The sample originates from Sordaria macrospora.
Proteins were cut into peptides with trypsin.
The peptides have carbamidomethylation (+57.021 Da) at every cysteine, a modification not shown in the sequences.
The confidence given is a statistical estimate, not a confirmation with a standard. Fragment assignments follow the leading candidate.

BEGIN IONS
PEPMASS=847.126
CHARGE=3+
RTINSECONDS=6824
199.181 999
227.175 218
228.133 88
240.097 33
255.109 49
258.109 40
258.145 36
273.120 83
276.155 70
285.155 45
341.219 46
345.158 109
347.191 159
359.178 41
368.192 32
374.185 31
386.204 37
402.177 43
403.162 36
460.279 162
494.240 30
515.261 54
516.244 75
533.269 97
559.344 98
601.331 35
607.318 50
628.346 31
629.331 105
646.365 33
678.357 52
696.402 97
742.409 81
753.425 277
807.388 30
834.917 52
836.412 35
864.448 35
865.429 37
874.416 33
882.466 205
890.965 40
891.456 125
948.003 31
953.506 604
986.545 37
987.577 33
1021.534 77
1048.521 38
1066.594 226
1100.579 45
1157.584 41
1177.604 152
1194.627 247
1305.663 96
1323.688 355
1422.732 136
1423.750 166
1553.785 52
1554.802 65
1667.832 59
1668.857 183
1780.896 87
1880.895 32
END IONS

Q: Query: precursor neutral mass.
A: M = (m/z − 1.00728) × 3 = 2538.356 Da.

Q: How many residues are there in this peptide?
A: 23 residues.

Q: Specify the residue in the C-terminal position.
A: K, lysine.

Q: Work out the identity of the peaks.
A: 199.181 a2, 953.506 y9, 1323.688 y12, 753.425 y7, 1194.627 y11, 1066.594 y10, 227.175 b2, 882.466 y8, 460.279 y4, 347.191 y3, 1177.604 y11-NH3, 1422.732 y13, 345.158 internal NMV, 629.331 b6-NH3, 559.344 y5, 696.402 y6, 1305.663 y12-H2O, 228.133 internal LN, 1780.896 y16, 273.120 internal GNT, 742.409 b7-NH3, 276.155 y2, 1667.832 y15, 1553.785 y14, 255.109 internal GNT-H2O, 341.219 internal ILN, 1100.579 b10-NH3, 285.155 internal IGN, 890.965 y16^2, 258.109 internal EQ, 865.429 y8-NH3, 386.204 internal IGNT, 258.145 y2-H2O, 864.448 y8-H2O, 646.365 b6, 240.097 internal EQ-H2O, 628.346 b6-H2O

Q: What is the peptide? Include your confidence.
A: LIGNTFILNMVEQIAEGHVLAEK, 99%

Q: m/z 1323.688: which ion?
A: m/z 1323.688 corresponds to y12, i.e. the last 12 residues (EQIAEGHVLAEK), charge 1+.

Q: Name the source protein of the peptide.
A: Uncharacterized protein (SMACR_00871, A0A8S9A7H8), residues 180 to 202.